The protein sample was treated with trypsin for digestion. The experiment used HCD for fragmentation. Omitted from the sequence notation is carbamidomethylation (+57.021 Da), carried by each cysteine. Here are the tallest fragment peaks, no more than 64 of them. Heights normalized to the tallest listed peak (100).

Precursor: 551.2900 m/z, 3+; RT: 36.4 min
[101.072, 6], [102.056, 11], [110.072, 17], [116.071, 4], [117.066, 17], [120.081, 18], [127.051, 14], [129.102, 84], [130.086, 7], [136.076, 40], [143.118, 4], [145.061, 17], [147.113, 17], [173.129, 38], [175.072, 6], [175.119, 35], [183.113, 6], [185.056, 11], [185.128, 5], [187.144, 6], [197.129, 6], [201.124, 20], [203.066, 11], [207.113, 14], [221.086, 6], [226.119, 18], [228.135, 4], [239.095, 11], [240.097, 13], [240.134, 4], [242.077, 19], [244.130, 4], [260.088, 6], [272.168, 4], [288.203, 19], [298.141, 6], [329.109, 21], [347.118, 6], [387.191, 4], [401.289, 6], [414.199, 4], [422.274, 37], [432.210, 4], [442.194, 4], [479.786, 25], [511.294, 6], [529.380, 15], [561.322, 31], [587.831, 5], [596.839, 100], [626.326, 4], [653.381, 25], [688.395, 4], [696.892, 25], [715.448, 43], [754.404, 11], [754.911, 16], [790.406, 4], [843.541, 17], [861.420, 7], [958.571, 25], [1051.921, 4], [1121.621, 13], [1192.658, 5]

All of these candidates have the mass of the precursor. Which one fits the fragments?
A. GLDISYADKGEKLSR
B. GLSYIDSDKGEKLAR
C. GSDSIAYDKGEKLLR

GSDSIAYDKGEKLLR, labeled C.

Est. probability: 90%
Interpreted peaks:
175.119 → y(1)
288.203 → y(2)
401.289 → y(3)
529.380 → y(4)
715.448 → y(6)
843.541 → y(7)
422.274 → y(7)^2
958.571 → y(8)
479.786 → y(8)^2
1121.621 → y(9)
561.322 → y(9)^2
1192.658 → y(10)
596.839 → y(10)^2
653.381 → y(11)^2
696.892 → y(12)^2
754.404 → y(13)^2
145.061 → b(2)
260.088 → b(3)
347.118 → b(4)
587.831 → y(10)-18^2
688.395 → y(12)-17^2
127.051 → b(2)-18
242.077 → b(3)-18
329.109 → b(4)-18
442.194 → b(5)-18
117.066 → a(2)
173.129 → int(SI-28)
175.072 → int(SD-28)
183.113 → int(SI-18)
185.056 → int(SD-18)
185.128 → int(IA)
201.124 → int(SI)
203.066 → int(SD)
244.130 → int(DK)
102.056 → imm. E
136.076 → imm. Y
754.911 → y(13)^2 iso1